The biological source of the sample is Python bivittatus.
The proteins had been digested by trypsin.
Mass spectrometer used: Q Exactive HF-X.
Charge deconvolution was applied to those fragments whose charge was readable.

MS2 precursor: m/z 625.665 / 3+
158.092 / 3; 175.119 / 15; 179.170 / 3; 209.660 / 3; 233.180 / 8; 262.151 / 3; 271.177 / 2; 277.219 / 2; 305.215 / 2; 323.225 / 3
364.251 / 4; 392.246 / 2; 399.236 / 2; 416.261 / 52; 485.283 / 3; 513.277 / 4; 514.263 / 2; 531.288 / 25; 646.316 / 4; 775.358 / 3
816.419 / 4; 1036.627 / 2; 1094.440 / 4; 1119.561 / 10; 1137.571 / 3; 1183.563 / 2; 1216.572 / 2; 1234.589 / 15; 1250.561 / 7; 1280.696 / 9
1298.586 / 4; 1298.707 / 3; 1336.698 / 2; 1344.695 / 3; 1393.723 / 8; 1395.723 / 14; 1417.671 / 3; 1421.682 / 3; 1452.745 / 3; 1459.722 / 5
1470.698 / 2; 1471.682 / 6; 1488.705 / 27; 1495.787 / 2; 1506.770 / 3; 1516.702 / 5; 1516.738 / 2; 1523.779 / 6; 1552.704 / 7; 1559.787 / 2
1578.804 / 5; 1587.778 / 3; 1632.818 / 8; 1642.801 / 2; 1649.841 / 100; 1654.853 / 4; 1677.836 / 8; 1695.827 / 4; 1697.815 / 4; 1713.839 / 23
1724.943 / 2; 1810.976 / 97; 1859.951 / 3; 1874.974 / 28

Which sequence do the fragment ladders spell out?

A precursor at m/z 625.665 with charge 3+ means a neutral mass of 1873.973 Da.

y fragments, read from the C-terminus, starting with one water and one proton (19.018):
y1 175.119: +156.101 = R
y? 416.261: +241.142 = tentatively L/I + Q, order unknown
y? 531.288: +115.027 = maybe D
y? 646.316: +115.028 = D
y? 775.358: +129.042 = E
y? 1336.698: +561.340 = tentatively E + K(+304.21), order unknown
From the last y ion to the intact peptide (MH+): 538.28 = tentatively M(+15.99) + S, after taking off the terminal +304.21, order unknown

b ions in order from the N-terminus, measured from a proton (1.007):
b1 392.246: +391.239 = S with the terminal +304.21
b? 1344.695: +952.449 = unidentified residues
b? 1459.722: +115.027 = maybe D
b? 1516.738: +57.016 = G
b? 1587.778: +71.040 = A
MH+ less water exceeds the last b ion by 269.19, corresponding to tentatively L/I + R, order unknown

Between the cleavages of b 392.246 and y 1336.698, by the precursor mass: 147.04 = M(+15.99)
Between the cleavages of b 1587.778 and y 175.119, by the precursor mass: 113.09 = L/I

Result: (+304.21)-SM(+15.99)<561.340>ED<115.027>GALR, incomplete where a mass is shown. Each L may be isoleucine.

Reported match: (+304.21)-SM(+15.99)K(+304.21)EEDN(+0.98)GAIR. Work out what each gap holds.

Gap 561.340 -> K(+304.21)E (561.345)
Gap 115.027 -> N(+0.98) (115.027)
Calculated mass 1873.970 Da; observed 1873.973 Da.

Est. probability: 0.99
Explained peaks:
- 175.12: y(1)
- 416.26: y(4)
- 531.29: y(5)
- 646.32: y(6)
- 775.36: y(7)
- 1336.70: y(9)
- 392.25: b(1)
- 1344.70: b(6)
- 1459.72: b(7)
- 1516.74: b(8)
- 1587.78: b(9)
- 158.09: y(1)-NH3
- 271.18: y(2)-NH3
- 399.24: y(4)-NH3
- 514.26: y(5)-NH3
- 1036.63: b(4)-CH4SO
- 1280.70: b(6)-CH4SO
- 1395.72: b(7)-CH4SO
- 1452.75: b(8)-CH4SO
- 1523.78: b(9)-CH4SO
- 364.25: a(1)
- 1559.79: a(9)
- 1874.97: precursor
- 305.22: whole tag